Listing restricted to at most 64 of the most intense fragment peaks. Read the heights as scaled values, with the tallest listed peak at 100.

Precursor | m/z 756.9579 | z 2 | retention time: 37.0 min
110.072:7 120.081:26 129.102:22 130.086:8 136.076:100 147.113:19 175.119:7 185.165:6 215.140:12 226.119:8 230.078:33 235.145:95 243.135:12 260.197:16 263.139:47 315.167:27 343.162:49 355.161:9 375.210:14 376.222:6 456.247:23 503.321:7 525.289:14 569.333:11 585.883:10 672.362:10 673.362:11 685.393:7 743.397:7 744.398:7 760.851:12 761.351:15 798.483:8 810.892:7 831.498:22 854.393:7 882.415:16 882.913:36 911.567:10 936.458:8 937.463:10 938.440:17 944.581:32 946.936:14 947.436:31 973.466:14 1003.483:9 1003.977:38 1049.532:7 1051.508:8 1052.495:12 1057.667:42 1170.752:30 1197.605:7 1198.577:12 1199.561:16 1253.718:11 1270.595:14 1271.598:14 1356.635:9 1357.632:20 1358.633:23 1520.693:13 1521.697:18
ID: DGGIILINTLKDIK
Probability: 0.99
Other contenders: nothing close
Molecular formula: C68H121N17O21 | Error: +5.9 ppm | Matched intensity: 31% | Backbone bonds with an ion: 8 of 13 | Source protein: Pyruvate synthase subunit PorC (porC, Q6LX45) | Location: 89-102 | Species: Methanococcus maripaludis | Precursor neutral mass: 1511.901 Da
Assignments: 343.162 (b4), 1057.667 (y9), 230.078 (b3), 944.581 (y8), 1170.752 (y10), 315.167 (a4), 456.247 (b5), 831.498 (y7), 129.102 (y1-H2O), 147.113 (y1), 260.197 (y2), 569.333 (b6), 1253.718 (b12), 585.883 (y10^2+), 130.086 (y1-NH3), 503.321 (y4)

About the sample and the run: Organisms in this study: Nitratidesulfovibrio vulgaris str. Hildenborough and Methanococcus maripaludis S2. Recorded for this sample: treatment: monoculture; material: whole cells; medium: CCMA medium, anaerobic, 37 °C; time: stationary phase. Proteins were cut into peptides with trypsin. Fragmentation was carried out by HCD, with Orbitrap Exploris 480 as the instrument.